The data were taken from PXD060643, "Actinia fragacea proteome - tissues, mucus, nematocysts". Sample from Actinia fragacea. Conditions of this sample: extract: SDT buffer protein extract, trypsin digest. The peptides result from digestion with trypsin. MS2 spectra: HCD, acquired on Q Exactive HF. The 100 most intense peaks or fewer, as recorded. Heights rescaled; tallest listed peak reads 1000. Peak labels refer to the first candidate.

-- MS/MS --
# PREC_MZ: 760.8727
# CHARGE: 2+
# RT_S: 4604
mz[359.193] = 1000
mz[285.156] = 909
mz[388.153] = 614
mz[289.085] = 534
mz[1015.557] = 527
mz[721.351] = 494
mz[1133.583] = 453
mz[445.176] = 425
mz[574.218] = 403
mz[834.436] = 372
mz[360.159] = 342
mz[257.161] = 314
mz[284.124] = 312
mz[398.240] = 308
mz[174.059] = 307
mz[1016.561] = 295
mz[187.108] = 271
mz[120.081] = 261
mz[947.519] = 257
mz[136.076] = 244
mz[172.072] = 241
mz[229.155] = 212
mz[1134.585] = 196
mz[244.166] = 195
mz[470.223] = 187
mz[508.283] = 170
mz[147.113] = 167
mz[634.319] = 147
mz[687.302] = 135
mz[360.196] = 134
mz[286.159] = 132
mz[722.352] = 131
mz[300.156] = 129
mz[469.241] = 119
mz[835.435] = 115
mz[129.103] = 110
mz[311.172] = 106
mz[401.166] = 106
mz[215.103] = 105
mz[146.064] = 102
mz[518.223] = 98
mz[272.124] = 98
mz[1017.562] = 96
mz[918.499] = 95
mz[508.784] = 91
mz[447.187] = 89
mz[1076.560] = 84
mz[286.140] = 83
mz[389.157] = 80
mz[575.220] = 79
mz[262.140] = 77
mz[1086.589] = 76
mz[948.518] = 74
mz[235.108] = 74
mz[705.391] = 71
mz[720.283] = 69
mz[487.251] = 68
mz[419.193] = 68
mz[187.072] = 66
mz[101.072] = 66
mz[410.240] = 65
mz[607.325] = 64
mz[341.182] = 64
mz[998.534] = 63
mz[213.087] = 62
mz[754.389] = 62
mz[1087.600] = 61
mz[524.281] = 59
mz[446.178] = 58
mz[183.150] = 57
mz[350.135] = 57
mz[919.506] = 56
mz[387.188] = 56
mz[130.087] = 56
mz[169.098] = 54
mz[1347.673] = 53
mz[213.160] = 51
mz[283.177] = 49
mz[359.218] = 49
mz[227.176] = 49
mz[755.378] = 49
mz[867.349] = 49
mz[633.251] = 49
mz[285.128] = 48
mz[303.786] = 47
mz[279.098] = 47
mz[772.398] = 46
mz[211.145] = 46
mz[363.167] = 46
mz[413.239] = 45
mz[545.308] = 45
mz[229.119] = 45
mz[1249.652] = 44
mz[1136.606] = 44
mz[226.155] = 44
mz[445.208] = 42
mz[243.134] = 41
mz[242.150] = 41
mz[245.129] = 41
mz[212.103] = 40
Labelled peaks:
* 147.113 = y1
* 262.140 = y2
* 359.193 = y3
* 487.251 = y4
* 634.319 = y5
* 721.351 = y6
* 834.436 = y7
* 947.519 = y8
* 1076.560 = y9
* 1133.583 = y10
* 1347.673 = y12
* 174.059 = b1
* 289.085 = b2
* 388.153 = b3
* 445.176 = b4
* 574.218 = b5
* 687.302 = b6
* 129.103 = y1-H2O
* 130.087 = y1-NH3
* 341.182 = y3-H2O
* 469.241 = y4-H2O
* 470.223 = y4-NH3
* 146.064 = a1
* 360.159 = a3
* 187.072 = internal-GE
* 187.108 = internal-DV-CO
* 213.087 = internal-PD
* 215.103 = internal-DV
* 227.176 = internal-LI
* 235.108 = internal-SF
* 243.134 = internal-EL
* 272.124 = internal-DVG
* 286.140 = internal-VGE
* 300.156 = internal-GEL
* 363.167 = internal-SFQ
* 401.166 = internal-DVGE
* 413.239 = internal-GELI
* 101.072 = imm Q
* 120.081 = imm F
* 360.196 = y3 13C
* 389.157 = b3 13C
* 446.178 = b4 13C
* 575.220 = b5 13C
* 722.352 = y6 13C
* 835.435 = y7 13C
* 948.518 = y8 13C
* 1134.585 = y10 13C
Top hit: (ac)-MDVGELISFQPDK
Probability: 0.99
Alternatives: nothing close
Precursor mass error: +5.3 ppm
Explained intensity: 59%
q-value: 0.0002
Protein: Beta-catenin-like protein 1 (LOC116289572, A0A6P8HA05)
Precursor neutral mass: 1519.731 Da
Residues the ladder does not order: none